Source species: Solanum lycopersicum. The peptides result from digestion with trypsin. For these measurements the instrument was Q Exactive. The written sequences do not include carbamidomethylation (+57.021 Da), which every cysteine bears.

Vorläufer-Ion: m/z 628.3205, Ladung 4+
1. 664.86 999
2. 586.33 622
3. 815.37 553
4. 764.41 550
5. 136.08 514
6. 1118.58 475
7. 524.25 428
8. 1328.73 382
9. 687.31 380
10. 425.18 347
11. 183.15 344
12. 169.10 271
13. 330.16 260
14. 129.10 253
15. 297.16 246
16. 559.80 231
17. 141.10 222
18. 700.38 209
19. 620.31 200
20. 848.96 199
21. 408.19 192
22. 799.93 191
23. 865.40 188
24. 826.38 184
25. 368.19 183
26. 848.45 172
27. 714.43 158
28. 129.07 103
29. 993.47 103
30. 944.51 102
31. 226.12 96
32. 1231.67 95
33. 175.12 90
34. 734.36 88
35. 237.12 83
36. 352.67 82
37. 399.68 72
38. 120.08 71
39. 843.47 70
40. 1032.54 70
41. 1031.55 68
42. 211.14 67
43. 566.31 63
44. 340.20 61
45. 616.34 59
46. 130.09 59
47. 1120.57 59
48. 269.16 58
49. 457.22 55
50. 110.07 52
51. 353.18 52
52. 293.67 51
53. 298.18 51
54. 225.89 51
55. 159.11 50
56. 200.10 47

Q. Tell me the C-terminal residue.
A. R (arginine).

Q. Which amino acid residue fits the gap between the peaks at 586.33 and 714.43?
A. Gap 128.10: lysine (K), residue mass 128.09.

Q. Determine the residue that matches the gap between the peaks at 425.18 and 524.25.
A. Spacing 99.07 -> valine (V), residue mass 99.07.

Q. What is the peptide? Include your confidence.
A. ASHEVYQPAGAAPISSTEKPISNR
Estimated probability: 99%

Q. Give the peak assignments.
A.
mz,ion
110.07,imm(H)
129.07,internal AG
136.08,imm(Y)
141.10,internal PA-CO
169.10,internal PA
175.12,y1
183.15,internal PI-CO
200.10,internal AGA
211.14,internal PI
226.12,internal QP
293.67,y5 2+
297.16,internal QPA
368.19,internal PAGAA
399.68,b7-NH3 2+
408.19,b7 2+
425.18,b4
524.25,b5
559.80,y10 2+
586.33,y5
616.34,y11 2+
664.86,y12 2+
687.31,b6
700.38,y13 2+
714.43,y6
764.41,y15 2+
799.93,y16 2+
815.37,b7
843.47,y7
848.45,y17 2+
848.96,y17 2+ 13C
944.51,y8
1031.55,y9
1032.54,y9 13C
1118.58,y10
1231.67,y11
1328.73,y12

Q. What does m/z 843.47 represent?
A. The peak at m/z 843.47 is the ion y7, which here means the last 7 residues (EKPISNR), charge 1+.